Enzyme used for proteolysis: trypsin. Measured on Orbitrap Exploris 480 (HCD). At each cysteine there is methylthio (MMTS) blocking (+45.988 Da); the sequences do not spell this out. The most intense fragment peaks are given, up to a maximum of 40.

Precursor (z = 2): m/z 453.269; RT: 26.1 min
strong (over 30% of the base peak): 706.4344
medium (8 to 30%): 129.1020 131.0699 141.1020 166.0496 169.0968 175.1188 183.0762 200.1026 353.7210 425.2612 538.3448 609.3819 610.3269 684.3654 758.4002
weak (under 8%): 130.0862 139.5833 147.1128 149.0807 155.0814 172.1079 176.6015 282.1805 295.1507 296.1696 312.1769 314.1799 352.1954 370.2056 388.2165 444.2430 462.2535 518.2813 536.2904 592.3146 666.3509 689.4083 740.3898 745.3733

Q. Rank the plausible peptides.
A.
1. AQPAIIHR (firm, 99%)

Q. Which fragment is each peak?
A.
141.10  PA-CO internal
169.10  PA internal
172.11  a2
175.12  y1
183.08  b2-NH3
200.10  b2
282.18  PAI internal
295.15  y2-NH3
312.18  y2
353.72  y6 2+
425.26  y3
538.34  y4
609.38  y5
689.41  y6-NH3
706.43  y6

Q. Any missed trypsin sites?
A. Missed cleavages: none.

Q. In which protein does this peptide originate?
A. Protein kinase domain-containing protein (Mp_7g17560, A0AAF6C0T5), residues 196 to 203.

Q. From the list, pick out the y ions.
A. y1, y2, y3, y4, y5 and y6.

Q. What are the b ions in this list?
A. b2.